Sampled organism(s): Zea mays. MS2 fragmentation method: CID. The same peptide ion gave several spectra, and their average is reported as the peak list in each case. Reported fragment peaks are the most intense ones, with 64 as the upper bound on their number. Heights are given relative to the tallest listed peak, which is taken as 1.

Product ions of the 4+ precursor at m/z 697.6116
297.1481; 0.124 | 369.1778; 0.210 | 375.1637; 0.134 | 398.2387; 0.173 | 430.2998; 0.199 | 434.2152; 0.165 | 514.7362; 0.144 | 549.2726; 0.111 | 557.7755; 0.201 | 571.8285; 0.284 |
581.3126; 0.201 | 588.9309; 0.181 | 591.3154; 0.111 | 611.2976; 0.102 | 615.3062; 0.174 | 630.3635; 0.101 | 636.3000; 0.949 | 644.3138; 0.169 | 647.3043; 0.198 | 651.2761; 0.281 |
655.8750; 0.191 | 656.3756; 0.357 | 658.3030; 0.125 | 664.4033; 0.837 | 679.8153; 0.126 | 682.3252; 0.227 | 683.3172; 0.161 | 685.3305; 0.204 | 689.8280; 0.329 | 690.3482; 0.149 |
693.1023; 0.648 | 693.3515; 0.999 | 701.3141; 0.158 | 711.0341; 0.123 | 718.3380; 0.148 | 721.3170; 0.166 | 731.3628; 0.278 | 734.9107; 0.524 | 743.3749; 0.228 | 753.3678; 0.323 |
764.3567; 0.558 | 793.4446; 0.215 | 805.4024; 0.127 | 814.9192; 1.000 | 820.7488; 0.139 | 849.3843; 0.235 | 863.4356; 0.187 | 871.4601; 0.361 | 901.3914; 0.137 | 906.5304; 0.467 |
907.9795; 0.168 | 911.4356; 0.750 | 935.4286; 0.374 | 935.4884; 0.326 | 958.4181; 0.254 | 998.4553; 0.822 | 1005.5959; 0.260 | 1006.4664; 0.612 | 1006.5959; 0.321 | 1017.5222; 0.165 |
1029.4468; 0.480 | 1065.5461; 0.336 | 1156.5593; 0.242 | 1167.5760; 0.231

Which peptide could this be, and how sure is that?
QAESNKPYGAIC[Carbamidomethyl]ASPAHVLEPHGLLK (almost certain)

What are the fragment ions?
814.9192 -> y15++, 693.3515 -> p-NH3++++, 664.4033 -> y6+, 693.1023 -> p-H2O++++, 734.9107 -> y14++, 1029.4468 -> b10-NH3+, 906.5304 -> y8+, 871.4601 -> y16++, 1065.5461 -> y20++, 935.4884 -> y18++, 1006.5959 -> y9+ isotope, 571.8285 -> y10++, 1005.5959 -> y9+, 958.4181 -> b9-NH3+, 793.4446 -> y7+, 369.1778 -> b7-H2O++, 581.3126 -> y16+++, 430.2998 -> y4+, 655.8750 -> y12++, 863.4356 -> y24+++, 514.7362 -> b10-H2O++, 901.3914 -> b8-NH3+, 658.3030 -> b6+

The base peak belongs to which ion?
The ion at m/z 814.9192 is y15++, corresponding to the last 15 residues (CASPAHVLEPHGLLK), charge 2+.

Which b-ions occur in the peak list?
b6.

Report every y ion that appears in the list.
y4, y6, y7, y8, y9, y10, y12, y14, y15, y16, y18, y20 and y24.